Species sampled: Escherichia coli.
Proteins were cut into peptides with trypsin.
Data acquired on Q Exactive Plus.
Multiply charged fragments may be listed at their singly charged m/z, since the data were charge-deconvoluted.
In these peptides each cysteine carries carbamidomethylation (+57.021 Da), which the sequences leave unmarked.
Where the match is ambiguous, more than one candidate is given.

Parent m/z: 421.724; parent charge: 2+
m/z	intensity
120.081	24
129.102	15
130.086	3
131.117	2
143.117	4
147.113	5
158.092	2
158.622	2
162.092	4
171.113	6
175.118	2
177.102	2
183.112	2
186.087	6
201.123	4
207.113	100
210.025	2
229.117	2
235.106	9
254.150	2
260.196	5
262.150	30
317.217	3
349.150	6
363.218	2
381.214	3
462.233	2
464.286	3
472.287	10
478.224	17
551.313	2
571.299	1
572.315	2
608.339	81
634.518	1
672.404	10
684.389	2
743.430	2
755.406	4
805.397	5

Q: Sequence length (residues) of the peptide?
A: Number of residues: 8.

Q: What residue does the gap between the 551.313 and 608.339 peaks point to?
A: The gap is 57.026, which matches glycine (G), residue mass 57.021.

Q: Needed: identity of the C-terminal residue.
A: Lysine [K].

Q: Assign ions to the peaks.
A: y1 147.113, y2 260.196, y3 317.217, y4 464.286, y5 551.313, y6 608.339, y7 755.406, b2 235.106, y1-H2O 129.102, y1-NH3 130.086, a2 207.113, internal GL-CO 143.117, internal GL 171.113, internal GSFG 349.150, imm. F 120.081

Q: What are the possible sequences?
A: SFGSFGLK
Match probability: 0.99

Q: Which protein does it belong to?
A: Large ribosomal subunit protein uL16 (rplP, P0ADY9), residues 27 to 34.

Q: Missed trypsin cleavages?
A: No site was missed.

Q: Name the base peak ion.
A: The signal at m/z 207.113 corresponds to a2, namely the first 2 residues (SF), charge 1+, minus CO.